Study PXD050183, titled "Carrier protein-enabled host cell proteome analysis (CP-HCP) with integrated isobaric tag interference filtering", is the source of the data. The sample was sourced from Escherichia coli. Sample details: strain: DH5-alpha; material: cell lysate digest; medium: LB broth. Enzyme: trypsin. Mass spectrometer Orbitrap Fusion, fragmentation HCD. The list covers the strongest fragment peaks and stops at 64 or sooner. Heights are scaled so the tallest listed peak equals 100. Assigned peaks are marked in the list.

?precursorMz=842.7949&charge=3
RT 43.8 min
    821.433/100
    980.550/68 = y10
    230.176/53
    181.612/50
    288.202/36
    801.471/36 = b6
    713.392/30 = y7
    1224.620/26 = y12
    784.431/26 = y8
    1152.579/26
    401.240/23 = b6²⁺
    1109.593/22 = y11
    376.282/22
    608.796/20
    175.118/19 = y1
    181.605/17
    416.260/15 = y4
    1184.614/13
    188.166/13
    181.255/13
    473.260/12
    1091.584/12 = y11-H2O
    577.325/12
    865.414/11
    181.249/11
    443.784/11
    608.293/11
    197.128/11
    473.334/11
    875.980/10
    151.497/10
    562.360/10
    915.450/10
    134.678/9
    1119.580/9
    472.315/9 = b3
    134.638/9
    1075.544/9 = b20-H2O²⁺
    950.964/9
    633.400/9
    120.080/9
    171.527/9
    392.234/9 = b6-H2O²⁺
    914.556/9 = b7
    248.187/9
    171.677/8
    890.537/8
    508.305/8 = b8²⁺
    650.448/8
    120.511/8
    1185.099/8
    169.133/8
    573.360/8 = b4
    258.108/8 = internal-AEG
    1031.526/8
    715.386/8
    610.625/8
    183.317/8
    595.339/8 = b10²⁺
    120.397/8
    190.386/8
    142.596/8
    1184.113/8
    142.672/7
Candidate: K(+229.16)GGTIDITSSIDEPVAPAEGIAR 70%; (+229.16)-KGGTIDITSSIDEPVAPAEGIAR 30%
Protein match: Isoaspartyl dipeptidase (iadA, P39377)
Location: 247-269
Species: Escherichia coli
Observed mass: 2525.363 Da